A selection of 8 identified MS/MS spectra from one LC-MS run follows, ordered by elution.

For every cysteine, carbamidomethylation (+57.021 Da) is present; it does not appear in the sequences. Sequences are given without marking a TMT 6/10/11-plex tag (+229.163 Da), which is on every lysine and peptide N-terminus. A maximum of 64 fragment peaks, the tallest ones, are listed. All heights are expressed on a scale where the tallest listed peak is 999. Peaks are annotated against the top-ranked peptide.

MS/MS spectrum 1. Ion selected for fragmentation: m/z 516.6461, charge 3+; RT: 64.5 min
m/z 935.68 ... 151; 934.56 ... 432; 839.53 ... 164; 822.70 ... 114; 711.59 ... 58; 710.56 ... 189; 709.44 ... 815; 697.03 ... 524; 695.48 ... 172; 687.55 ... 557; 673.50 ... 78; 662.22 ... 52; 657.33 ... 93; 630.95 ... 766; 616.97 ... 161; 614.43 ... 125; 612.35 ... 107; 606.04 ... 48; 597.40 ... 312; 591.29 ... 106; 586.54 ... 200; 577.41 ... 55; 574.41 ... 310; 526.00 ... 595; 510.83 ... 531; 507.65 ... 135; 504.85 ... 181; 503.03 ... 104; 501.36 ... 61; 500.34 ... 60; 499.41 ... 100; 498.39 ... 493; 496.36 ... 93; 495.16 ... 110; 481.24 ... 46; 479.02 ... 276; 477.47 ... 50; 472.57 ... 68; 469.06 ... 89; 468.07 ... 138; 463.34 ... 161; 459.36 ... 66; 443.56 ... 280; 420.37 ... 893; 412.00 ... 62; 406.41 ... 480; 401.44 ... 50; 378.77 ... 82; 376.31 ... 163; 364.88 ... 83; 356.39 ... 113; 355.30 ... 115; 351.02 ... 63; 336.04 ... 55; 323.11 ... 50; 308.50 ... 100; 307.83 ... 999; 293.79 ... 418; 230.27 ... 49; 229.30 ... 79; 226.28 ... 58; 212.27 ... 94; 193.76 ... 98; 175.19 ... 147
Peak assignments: y1 (175.19); b1 2+ (193.76); b3 2+ (307.83); y6 2+ (355.30); y3 (401.44); b5 2+ (420.37); y8 2+ (468.07); y4-NH3 (481.24); y4 (498.39); y4 isotope (499.41); precursor-H2O 3+ (510.83); b7 2+ (526.00); b8 2+ (574.41); a3 (586.54); b3-NH3 (597.40); y5 (612.35); b3 (614.43); b9 2+ (630.95); b10 2+ (687.55); y6 (709.44); y6 isotope (710.56); b5 (839.53); y8 (934.56); y8 isotope (935.68)
Suggested sequence: RVEPQPNPLLR
Chance of being right: 99%
Lower-ranked matches: -
Chemical formula: C66[13C]4H119N20[15N]O18 | Calculated mass: 1546.9147 Da | Protein match: E3 ubiquitin-protein ligase HERC2 (PAPYR_6903, A0ABQ8UH86) | Position in protein: 1032-1042 | Precursor neutral mass: 1546.916 Da

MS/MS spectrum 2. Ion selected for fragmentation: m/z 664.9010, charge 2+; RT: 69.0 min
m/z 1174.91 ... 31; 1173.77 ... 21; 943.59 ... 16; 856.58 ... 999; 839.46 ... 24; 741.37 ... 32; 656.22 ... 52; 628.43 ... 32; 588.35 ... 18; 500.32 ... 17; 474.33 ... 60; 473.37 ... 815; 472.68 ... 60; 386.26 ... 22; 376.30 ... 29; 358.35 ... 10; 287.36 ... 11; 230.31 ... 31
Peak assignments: y1 (376.30); b2 (386.26); y2 (473.37); y2 isotope (474.33); b3 (500.32); y3 (588.35); b4 (628.43); b5 (741.37); b6-NH3 (839.46); b6 (856.58); y6 (943.59)
Suggested sequence: GVNQLDPK
Chance of being right: 99%
Lower-ranked matches: -
Chemical formula: C53[13C]8H103N13[15N]2O17 | Calculated mass: 1327.7865 Da | Protein match: Multisubstrate pseudouridine synthase 7 (PAPYR_1242, A0ABQ8USG0) | Position in protein: 734-741 | Precursor neutral mass: 1327.787 Da

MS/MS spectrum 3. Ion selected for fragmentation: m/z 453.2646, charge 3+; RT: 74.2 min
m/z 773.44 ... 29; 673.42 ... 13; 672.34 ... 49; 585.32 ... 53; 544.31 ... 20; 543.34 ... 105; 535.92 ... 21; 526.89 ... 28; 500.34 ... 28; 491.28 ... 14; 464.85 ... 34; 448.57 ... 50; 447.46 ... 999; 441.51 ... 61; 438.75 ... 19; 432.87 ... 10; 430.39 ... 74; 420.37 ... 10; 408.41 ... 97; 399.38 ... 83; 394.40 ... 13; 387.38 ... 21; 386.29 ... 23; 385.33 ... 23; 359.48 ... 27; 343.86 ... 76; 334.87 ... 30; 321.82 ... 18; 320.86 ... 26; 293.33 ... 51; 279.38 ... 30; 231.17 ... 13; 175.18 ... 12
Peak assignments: b3 2+ (293.33); b4 2+ (343.86); b5-H2O 2+ (399.38); b5 2+ (408.41); precursor-H2O 3+ (447.46); b6 2+ (464.85); b7 2+ (500.34); b8-H2O 2+ (526.89); b8 2+ (535.92); y5 (543.34); y5 isotope (544.31); b3 (585.32); y6 (672.34); y6 isotope (673.42); y7 (773.44)
Suggested sequence: AFHTELAAIR
Chance of being right: 99%
Lower-ranked matches: -
Chemical formula: C59[13C]4H101N16[15N]O16 | Calculated mass: 1356.7717 Da | Protein match: Ribonuclease TUDOR 1 (PAPYR_394, A0ABQ8UVL2) | Position in protein: 870-879 | Precursor neutral mass: 1356.772 Da

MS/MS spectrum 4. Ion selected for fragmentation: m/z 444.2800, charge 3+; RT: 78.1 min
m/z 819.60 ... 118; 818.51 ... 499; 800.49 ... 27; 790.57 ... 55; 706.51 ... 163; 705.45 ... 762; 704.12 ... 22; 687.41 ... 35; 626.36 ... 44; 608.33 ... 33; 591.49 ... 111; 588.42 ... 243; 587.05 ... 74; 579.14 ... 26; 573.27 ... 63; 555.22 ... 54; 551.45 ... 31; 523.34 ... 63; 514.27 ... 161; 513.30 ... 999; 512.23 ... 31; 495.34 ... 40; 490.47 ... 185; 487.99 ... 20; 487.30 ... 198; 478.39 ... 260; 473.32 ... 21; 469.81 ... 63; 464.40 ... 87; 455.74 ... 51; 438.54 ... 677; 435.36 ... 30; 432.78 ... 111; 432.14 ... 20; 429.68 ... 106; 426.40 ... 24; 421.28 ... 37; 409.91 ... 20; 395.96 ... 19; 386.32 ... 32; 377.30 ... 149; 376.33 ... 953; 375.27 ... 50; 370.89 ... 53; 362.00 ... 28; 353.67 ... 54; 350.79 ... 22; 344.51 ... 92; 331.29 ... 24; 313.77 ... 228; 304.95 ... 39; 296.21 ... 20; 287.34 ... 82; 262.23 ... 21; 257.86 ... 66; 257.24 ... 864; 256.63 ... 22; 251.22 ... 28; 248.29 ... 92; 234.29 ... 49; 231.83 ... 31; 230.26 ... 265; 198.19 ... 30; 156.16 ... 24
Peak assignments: y2 2+ (257.24); y3 2+ (313.77); b4-H2O 2+ (344.51); y4 2+ (370.89); y1 (376.33); y5 2+ (421.28); precursor-H2O 3+ (438.54); b2 (490.47); y2-H2O (495.34); y2 (513.30); y2 isotope (514.27); b3 (591.49); b4-H2O (687.41); b4 (705.45); b4 isotope (706.51); b5-H2O (800.49); b5 (818.51); b5 isotope (819.60)
Suggested sequence: FITNIHK
Chance of being right: 99%
Lower-ranked matches: -
Chemical formula: C57[13C]8H105N13[15N]2O14 | Calculated mass: 1329.8175 Da | Protein match: Ubiquitin hydrolase (PAPYR_2143, A0ABQ8UTZ8) | Position in protein: 62-68 | Precursor neutral mass: 1329.818 Da

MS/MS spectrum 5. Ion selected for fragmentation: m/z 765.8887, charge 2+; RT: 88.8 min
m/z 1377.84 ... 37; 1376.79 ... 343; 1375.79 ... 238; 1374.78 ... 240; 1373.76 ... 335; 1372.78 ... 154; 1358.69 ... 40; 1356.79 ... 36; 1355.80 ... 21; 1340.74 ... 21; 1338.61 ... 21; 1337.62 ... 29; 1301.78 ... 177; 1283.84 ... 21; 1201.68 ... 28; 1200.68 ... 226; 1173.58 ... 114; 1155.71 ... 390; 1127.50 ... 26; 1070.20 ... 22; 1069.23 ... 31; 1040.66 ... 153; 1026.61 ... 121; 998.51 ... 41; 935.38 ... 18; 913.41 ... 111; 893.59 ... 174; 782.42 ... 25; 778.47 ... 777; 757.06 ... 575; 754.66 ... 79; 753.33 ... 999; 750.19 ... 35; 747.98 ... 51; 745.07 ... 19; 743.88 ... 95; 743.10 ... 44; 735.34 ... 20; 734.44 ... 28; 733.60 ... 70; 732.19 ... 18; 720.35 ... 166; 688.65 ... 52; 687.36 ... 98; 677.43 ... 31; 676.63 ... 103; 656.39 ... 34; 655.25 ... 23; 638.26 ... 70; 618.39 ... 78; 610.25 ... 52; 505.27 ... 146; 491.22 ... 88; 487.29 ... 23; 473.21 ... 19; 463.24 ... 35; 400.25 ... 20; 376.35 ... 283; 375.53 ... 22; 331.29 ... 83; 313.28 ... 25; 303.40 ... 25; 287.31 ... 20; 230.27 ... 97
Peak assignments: a1 (303.40); b1 (331.29); y1 (376.35); a2 (463.24); b2-H2O (473.21); y2-H2O (487.29); b2 (491.22); y2 (505.27); a3 (610.25); y3 (618.39); b3 (638.26); b4 (753.33); precursor-H2O 2+ (757.06); y4 (778.47); y5 (893.59); b5 (913.41); a6 (998.51); b6 (1026.61); y6 (1040.66); a7 (1127.50); b7 (1155.71); y7 (1200.68); y7 isotope (1201.68)
Suggested sequence: TCFDCLEK
Chance of being right: 99%
Lower-ranked matches: -
Chemical formula: C60[13C]8H109N13[15N]2O20S2 | Calculated mass: 1529.7624 Da | Protein match: Arf GTPase activating protein (PAPYR_2276, A0ABQ8UPZ7) | Position in protein: 31-38 | Precursor neutral mass: 1529.763 Da

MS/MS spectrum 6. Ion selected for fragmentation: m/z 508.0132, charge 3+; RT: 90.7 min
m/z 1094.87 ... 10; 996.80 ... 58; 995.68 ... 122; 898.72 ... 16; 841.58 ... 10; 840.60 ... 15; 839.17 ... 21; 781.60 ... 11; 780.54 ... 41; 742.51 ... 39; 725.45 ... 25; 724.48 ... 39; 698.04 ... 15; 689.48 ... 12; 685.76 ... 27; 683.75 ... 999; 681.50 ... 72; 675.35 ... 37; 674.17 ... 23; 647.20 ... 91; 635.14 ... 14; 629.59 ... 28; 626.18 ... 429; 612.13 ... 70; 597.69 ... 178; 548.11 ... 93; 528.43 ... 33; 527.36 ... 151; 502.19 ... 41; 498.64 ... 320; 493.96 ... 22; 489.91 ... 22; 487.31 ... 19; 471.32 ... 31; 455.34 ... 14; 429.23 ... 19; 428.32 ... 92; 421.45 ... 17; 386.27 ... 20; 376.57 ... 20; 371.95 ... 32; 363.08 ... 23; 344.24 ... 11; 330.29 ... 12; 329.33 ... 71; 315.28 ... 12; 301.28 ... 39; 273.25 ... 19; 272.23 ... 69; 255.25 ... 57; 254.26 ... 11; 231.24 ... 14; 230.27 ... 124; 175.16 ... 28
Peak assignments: y1 (175.16); y2 (272.23); a1 (301.28); b1 (329.33); y4 2+ (371.95); b2 (428.32); b2 isotope (429.23); y7 2+ (498.64); precursor-H2O 3+ (502.19); b3 (527.36); b3 isotope (528.43); y8 2+ (548.11); y9 2+ (597.69); b8 2+ (626.18); y3 (629.59); b5 (681.50); y4-H2O (724.48); y4 (742.51); b6 (780.54); b6 isotope (781.60); y7 (995.68); y7 isotope (996.80)
Suggested sequence: VVVPGVLKPR
Chance of being right: 99%
Lower-ranked matches: -
Chemical formula: C66[13C]8H130N16[15N]2O15 | Calculated mass: 1521.0172 Da | Precursor neutral mass: 1521.018 Da

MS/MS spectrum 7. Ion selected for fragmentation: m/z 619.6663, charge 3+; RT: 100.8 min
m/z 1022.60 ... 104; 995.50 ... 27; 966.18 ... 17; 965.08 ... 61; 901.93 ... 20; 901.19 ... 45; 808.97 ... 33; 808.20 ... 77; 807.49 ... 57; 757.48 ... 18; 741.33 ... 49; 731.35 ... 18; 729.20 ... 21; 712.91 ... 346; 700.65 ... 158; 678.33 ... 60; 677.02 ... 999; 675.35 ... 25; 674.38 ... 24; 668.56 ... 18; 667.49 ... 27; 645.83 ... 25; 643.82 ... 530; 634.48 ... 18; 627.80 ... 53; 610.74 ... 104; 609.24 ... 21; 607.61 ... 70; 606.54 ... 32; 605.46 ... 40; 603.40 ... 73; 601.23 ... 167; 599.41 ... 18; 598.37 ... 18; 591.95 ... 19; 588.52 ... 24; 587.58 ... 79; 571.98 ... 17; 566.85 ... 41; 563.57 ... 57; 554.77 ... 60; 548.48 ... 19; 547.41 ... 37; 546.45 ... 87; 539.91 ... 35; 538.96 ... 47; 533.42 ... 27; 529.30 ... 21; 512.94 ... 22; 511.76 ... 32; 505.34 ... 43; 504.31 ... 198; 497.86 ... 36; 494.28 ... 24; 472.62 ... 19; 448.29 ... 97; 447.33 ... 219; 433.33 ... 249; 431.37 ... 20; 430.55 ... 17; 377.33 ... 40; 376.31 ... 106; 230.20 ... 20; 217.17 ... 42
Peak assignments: y1 (376.31); y2 (433.33); y3 (504.31); y3 isotope (505.34); y4 (603.40); b9 2+ (627.80); b10 2+ (677.02); b11 2+ (712.91); b12 2+ (741.33); b7 (995.50)
Suggested sequence: LTGDYDTMQVAGK
Chance of being right: 90%
Lower-ranked matches: -
Chemical formula: C75[13C]8H135N17[15N]2O26S | Calculated mass: 1855.9755 Da | Protein match: 60S ribosomal protein L25 (PAPYR_9730, A0ABQ8UET1) | Position in protein: 114-126 | Precursor neutral mass: 1855.977 Da

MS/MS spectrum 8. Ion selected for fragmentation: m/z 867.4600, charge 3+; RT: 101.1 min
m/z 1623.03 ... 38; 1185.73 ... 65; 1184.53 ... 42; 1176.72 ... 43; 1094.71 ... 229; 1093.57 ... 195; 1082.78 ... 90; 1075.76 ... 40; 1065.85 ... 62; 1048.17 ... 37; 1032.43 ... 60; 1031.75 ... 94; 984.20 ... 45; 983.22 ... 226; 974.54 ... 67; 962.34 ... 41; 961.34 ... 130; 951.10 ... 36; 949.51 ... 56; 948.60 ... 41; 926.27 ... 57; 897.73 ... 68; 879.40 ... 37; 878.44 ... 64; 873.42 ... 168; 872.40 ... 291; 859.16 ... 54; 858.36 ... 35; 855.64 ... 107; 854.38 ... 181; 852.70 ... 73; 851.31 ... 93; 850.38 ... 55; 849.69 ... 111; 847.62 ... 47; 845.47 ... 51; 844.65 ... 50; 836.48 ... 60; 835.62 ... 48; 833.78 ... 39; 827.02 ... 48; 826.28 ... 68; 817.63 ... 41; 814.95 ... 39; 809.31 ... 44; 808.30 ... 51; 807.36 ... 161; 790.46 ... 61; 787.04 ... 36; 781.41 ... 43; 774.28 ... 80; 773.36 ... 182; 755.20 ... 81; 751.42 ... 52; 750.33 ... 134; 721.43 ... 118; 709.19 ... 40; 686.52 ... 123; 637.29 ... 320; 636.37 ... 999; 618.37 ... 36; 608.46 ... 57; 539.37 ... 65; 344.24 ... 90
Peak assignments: b1 (344.24); y5 (539.37); y6-H2O (618.37); y6 (636.37); y6 isotope (637.29); b5 (686.52); y7 (750.33); y7 isotope (751.42); b6-H2O (755.20); b6 (773.36); b6 isotope (774.28); y8-NH3 (790.46); y8 (807.36); y8 isotope (808.30); b7-H2O (854.38); b7 (872.40); b7 isotope (873.42); y9 (878.44); y9 isotope (879.40); b18 2+ (897.73); y10 (949.51); b20 2+ (983.22); b21 2+ (1031.75); b9 (1082.78)
Suggested sequence: NPGSTSVPLTGGPADAAAGNPPPLGR
Chance of being right: 90%
Lower-ranked matches: -
Chemical formula: C109[13C]4H183N32[15N]O37 | Calculated mass: 2599.3557 Da | Protein match: CEP76/DRC7 peptidase-like domain-containing protein (PAPYR_9500, A0ABQ8UD07) | Position in protein: 254-279 | Precursor neutral mass: 2599.358 Da

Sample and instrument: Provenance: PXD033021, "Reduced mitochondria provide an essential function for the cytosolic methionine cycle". Origin (species): Paratrimastix pyriformis. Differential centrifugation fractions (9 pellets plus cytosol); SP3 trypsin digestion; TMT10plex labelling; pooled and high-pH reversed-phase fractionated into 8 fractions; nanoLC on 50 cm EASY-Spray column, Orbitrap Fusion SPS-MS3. Conditions of this sample: material: cells; tmt channels: differential centrifugation subcellular fractions (LOPIT). The proteins underwent trypsin digestion. Recorded with CID fragmentation (instrument: Orbitrap Fusion). Expect fragment mass errors of up to 0.5 m/z.